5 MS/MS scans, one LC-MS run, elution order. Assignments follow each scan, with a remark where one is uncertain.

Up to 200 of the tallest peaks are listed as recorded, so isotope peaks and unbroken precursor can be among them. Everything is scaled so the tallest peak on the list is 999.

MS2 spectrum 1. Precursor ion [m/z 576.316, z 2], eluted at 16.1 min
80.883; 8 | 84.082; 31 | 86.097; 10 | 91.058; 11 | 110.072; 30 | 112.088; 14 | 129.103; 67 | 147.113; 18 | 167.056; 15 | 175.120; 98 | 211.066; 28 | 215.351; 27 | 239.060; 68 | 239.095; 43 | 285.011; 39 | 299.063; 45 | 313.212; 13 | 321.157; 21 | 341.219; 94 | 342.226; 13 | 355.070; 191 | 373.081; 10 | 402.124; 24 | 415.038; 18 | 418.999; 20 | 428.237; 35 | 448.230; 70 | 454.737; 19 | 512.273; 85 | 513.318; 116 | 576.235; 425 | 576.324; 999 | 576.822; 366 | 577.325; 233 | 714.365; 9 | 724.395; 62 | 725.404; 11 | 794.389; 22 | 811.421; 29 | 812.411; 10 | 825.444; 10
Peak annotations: 147.11 is y1, 341.22 is y3, 724.40 is y7, 313.21 is b2, 428.24 is b3, 811.42 is b7, 454.74 is b8++, 129.10 is y1-H2O, 794.39 is b7-NH3, 84.08 is imm(K-NH3), 112.09 is imm(R-NH3), 725.40 is y7 iso1
Shortlist: {"RRDPSAQPPK": 0.65}

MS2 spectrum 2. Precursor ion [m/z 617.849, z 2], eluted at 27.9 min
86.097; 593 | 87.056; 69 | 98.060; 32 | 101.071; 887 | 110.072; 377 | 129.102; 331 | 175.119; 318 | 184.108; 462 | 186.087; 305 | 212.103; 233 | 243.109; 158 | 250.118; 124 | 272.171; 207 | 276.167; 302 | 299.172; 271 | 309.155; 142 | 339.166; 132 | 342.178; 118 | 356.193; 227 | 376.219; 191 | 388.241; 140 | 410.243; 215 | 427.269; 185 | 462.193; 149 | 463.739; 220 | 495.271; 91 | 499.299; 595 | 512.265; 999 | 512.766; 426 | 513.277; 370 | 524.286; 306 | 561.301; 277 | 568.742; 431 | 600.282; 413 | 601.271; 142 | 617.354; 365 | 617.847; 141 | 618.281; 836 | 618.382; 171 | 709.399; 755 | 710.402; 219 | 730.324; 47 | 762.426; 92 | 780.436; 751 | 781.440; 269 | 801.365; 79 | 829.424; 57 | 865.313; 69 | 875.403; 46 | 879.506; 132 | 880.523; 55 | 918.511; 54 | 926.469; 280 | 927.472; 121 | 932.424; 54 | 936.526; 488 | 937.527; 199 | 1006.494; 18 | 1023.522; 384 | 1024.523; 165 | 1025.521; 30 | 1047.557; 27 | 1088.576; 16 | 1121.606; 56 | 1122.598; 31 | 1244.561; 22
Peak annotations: no ion series assigned
Shortlist: none found

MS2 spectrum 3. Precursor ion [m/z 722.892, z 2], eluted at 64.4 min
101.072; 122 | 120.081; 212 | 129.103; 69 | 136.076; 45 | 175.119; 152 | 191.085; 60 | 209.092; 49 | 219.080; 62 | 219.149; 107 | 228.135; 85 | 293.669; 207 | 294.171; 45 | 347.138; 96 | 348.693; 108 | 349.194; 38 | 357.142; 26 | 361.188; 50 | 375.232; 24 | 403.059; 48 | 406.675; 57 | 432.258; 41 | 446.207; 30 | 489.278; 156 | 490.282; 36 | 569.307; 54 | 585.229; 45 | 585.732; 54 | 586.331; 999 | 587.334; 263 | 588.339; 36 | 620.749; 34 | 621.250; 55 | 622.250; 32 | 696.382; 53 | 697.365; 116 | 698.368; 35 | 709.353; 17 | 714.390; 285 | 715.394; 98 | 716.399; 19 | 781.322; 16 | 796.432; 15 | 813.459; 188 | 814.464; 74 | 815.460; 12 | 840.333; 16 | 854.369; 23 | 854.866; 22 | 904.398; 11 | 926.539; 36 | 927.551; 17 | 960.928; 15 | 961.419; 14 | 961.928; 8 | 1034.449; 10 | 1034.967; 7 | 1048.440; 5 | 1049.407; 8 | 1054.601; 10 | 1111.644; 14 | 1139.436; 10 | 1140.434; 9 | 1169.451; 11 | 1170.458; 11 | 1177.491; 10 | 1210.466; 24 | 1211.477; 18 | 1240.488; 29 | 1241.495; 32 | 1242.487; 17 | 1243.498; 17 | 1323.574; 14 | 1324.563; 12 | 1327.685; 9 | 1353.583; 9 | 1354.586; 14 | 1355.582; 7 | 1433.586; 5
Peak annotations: 175.12 is y1, 375.23 is y3, 432.26 is y4, 489.28 is y5, 490.28 is y5 iso1
Shortlist: {"SLERDIIEGGSLR": 0.90}

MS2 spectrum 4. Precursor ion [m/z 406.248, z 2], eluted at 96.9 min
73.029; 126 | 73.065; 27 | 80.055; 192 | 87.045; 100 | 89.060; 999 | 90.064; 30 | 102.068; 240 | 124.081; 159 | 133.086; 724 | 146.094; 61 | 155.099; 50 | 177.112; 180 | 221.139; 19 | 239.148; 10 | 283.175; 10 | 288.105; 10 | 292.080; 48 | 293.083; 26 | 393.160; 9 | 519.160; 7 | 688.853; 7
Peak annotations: 283.18 is b3
Shortlist: {"KGPTRPR": 0.35}

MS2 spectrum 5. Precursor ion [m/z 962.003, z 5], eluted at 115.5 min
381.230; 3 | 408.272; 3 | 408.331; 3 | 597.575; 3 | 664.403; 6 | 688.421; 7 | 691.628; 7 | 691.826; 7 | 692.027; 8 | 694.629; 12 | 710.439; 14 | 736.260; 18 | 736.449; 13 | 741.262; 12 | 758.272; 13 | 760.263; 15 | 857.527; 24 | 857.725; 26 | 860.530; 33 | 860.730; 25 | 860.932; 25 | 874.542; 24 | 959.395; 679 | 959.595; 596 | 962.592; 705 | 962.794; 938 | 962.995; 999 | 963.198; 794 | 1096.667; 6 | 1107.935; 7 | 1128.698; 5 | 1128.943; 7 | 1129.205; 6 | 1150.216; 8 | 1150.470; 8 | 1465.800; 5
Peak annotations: no ion series assigned
Shortlist: no peptide assigned

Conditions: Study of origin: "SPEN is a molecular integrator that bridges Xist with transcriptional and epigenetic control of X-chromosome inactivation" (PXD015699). Sample species: Mus musculus. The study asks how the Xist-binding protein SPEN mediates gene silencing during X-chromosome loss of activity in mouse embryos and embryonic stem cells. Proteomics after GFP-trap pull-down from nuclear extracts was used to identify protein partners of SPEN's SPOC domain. Experimental condition: material: nuclear extract; extract: GFP-trap immunoprecipitate. The protease used was trypsin. Peptides were fragmented with HCD and the spectra were recorded on Q Exactive HF-X.